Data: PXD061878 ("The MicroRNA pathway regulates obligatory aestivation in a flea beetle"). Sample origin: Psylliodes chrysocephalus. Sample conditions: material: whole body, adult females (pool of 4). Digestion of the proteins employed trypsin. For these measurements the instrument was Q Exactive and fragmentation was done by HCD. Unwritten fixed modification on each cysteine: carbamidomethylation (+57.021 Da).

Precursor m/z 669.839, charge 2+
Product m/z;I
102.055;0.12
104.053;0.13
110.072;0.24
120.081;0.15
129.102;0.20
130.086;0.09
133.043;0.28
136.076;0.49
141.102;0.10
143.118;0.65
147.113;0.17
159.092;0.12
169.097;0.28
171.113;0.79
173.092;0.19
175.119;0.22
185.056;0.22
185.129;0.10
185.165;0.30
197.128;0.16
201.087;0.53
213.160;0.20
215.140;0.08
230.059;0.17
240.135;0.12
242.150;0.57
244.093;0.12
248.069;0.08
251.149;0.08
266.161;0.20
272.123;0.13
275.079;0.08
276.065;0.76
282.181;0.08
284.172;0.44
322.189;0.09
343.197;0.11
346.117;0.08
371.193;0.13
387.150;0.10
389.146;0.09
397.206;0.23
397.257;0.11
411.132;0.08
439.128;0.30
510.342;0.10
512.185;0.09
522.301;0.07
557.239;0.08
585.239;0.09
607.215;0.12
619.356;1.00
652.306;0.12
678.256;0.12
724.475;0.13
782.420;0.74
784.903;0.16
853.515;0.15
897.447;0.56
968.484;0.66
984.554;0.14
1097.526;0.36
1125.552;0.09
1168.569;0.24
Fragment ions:
- y1 +R, 175.119
- y2 +F, 322.189
- y4 +SL, 522.301
- y5 +P, 619.356
- y6 +Y, 782.420
- y7 +D, 897.447
- y8 +A, 968.484
- y9 +E, 1097.526
- y10 +A, 1168.569
- b2 +GL, 171.113
- b3 +A, 242.150
- b4 +E, 371.193
- a2, 143.118
- a4, 343.197
- internal AE-CO, 173.092
- internal LA, 185.129
- internal AE, 201.087
- internal AEA, 272.123
- internal AEAD, 387.150
- immonium E, 102.055
- immonium F, 120.081
- immonium Y, 136.076
Leading candidate: GLAEADYPSLFR (0.99)
Chemical formula: C61H91N15O19; Explained intensity: 53%; Bond coverage: 9 of 11; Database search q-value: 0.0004; Protein's organism: Psylliodes chrysocephalus; Order not shown by the fragments: G1-L2, S9-L10